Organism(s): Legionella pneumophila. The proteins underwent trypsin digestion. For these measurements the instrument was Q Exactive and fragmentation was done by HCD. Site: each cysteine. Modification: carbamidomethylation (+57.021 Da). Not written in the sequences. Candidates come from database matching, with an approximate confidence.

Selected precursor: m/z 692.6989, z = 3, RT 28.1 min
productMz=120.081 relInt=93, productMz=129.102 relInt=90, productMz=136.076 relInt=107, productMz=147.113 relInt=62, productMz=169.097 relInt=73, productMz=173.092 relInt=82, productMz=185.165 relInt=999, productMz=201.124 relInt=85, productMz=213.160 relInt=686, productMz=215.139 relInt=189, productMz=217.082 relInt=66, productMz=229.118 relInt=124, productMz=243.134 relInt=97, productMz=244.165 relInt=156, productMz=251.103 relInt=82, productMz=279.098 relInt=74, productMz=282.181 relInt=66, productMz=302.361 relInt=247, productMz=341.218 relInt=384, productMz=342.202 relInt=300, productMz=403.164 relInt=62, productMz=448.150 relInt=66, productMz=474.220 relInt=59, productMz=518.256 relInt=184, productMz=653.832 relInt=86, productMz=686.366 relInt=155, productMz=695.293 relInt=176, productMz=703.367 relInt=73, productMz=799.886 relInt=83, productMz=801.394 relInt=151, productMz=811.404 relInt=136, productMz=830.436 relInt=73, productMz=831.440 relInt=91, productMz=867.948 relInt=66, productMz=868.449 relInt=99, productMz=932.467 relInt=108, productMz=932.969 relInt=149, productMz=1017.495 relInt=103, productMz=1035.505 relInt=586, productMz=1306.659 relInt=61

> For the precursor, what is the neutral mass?
The m/z less the proton mass (1.00728), all multiplied by 3, is 2075.075 Da.

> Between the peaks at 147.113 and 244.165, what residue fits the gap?
Gap: 97.052 | Match: proline (P) | Residue mass: 97.053

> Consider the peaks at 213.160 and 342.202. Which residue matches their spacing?
The gap is 129.042, which matches glutamate (E), residue mass 129.043.

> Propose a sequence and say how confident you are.
IVEITDVTGIPHN(deam)GCKPPK - confident, 99%

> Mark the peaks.
y1-H2O 129.10
y1 147.11
a2 185.17
internal-VT 201.12
b2 213.16
internal-IT 215.14
internal-TD 217.08
internal-VE 229.12
internal-EI 243.13
y2 244.17
y3 341.22
b3 342.20
y9^2 518.26
y12^2 653.83
y6 686.37
internal-PHN(deam)GCK 695.29
y13^2 703.37
y7 801.39
y15^2 811.40
y16^2 867.95
y16^2 isotope 868.45
y17^2 932.47
y17^2 isotope 932.97
y9 1035.51
y12 1306.66

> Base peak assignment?
Ion: a2. m/z: 185.165. Corresponds to the first 2 residues (IV), charge 1+, minus CO.

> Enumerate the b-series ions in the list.
b2 and b3.

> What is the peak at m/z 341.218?
m/z 341.218 represents y3, namely the last 3 residues (PPK), charge 1+.

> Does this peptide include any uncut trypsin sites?
No, none.